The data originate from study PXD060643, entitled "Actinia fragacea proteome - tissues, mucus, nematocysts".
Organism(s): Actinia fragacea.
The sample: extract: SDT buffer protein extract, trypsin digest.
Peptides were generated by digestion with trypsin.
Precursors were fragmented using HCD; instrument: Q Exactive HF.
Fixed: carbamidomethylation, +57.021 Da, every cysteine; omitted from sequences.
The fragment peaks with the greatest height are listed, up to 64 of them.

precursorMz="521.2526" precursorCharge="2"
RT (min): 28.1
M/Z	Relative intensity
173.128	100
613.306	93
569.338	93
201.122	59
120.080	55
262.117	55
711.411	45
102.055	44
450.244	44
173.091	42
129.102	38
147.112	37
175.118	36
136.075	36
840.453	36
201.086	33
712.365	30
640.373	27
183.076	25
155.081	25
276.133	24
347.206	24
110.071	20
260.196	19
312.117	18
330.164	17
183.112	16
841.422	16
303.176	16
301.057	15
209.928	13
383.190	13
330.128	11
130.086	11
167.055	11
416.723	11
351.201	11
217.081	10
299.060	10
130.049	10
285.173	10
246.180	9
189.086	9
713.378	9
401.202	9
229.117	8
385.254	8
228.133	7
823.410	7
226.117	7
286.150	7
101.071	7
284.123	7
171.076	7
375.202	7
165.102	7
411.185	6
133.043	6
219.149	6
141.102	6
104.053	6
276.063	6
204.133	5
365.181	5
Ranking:
#1 EAEVYFQR (prob. 99%)
Elemental formula: C47H68N12O15
Theoretical neutral mass: 1040.4927 Da
Precursor error: -2.0 ppm
Bond coverage: 6 of 7
Observed mass: 1040.491 Da
Stretches of unproven order: E1-A2
Annotation: 101.07 immonium Q, 102.06 a1, 120.08 immonium F, 136.08 immonium Y, 173.09 a2, 175.12 y1, 183.08 b2-18, 201.09 b2, 286.15 y2-17, 303.18 y2, 312.12 b3-18, 330.13 b3, 411.19 b4-18, 450.24 y3, 613.31 y4, 823.41 y6-18, 841.42 y6